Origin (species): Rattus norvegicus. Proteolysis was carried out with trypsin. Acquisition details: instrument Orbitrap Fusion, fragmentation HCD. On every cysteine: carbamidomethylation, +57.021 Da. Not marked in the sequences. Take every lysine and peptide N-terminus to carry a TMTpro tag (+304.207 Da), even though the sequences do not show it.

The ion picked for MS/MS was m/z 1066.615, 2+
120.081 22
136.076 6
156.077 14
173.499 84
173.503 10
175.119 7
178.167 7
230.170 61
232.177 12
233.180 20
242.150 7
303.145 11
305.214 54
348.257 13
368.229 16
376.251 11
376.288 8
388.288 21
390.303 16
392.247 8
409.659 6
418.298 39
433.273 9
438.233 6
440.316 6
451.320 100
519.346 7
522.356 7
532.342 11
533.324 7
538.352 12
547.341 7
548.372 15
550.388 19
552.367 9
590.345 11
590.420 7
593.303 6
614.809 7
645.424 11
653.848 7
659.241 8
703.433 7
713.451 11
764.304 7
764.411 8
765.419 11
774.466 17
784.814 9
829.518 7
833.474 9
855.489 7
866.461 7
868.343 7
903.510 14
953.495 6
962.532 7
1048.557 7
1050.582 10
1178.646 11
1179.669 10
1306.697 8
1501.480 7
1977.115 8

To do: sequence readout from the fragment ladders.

Converting the precursor at m/z 1066.615 (2+) to neutral mass gives 2131.215 Da.

y series read C-terminus first; origin at water plus a proton (19.018):
y1 451.320: +432.302 = K(+304.21)
y2 550.388: +99.068 = V
y3 713.451: +163.063 = Y
From the last y ion up to MH+: 1418.77 = a gap, not read here

The b series goes from the N-terminus, and its starting value is a proton (1.007):
b1 418.298: +417.291 = L/I with the terminal +304.21
b2 532.342: +114.044 = N
b3 645.424: +113.082 = L/I
b4 774.466: +129.042 = E
b5 903.510: +129.044 = E
b6 1050.582: +147.072 = F
b7 1178.646: +128.064 = Q
b8 1306.697: +128.051 = Q

b 1306.697 plus y 713.451 differs from the neutral mass plus two protons by 113.08 = L/I

Assigned peptide LNLEEFQQLYVK, theoretical mass 2131.217 Da. Note that the steps do not separate L from I.

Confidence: firm
Annotated peaks: 451.320 -> y1+; 305.214 -> whole tag; 418.298 -> b1+; 120.081 -> immonium F; 550.388 -> y2+; 774.466 -> b4+; 390.303 -> a1+; 903.510 -> b5+; 532.342 -> b2+; 1178.646 -> b7+; 645.424 -> b3+; 713.451 -> y3+; 1050.582 -> b6+; 1306.697 -> b8+; 136.076 -> immonium Y